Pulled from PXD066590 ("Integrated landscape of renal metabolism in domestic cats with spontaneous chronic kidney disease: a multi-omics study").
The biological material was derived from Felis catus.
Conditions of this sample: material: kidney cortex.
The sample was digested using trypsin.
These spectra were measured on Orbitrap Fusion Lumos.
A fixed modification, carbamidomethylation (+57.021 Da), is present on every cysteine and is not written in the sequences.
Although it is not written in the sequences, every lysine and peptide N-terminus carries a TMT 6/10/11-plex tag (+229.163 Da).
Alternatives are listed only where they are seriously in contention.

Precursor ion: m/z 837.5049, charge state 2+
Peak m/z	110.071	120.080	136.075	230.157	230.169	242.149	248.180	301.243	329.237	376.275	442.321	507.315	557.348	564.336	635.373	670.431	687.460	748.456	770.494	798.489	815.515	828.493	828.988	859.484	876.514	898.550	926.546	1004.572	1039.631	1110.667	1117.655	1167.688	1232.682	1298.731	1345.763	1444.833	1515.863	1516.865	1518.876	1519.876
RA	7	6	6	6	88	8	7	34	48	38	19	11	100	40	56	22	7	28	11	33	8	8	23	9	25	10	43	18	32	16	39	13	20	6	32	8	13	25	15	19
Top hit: VLDLQQIAGMK
Reliability: 0.99
PTMs: only the fixed ones | Elemental formula: C69[13C]8H134N16[15N]2O20S | Monoisotopic mass: 1672.9952 Da | Mass error: +0.1 ppm | Bonds covered: 10 of 10 | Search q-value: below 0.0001 | From protein: 26S proteasome non-ATPase regulatory subunit 13 (PSMD13, A0ABI7W4U7) | Protein positions: 340-350 | Protein's organism: Felis catus | Residues whose order the peaks leave open: none
What each peak is: y1 = 376.275, y2 = 507.315, y3 = 564.336, y4 = 635.373, y5 = 748.456, y6 = 876.514, y7 = 1004.572, y8 = 1117.655, y9 = 1232.682, y10 = 1345.763, b1 = 329.237, b2 = 442.321, b3 = 557.348, b4 = 670.431, b5 = 798.489, b6 = 926.546, b7 = 1039.631, b8 = 1110.667, b9 = 1167.688, b10 = 1298.731, y6-NH3 = 859.484, a1 = 301.243, a5 = 770.494, a6 = 898.550, p-H2O++ = 828.493, p-NH3++ = 828.988, internal LQ = 242.149, whole tag = 230.169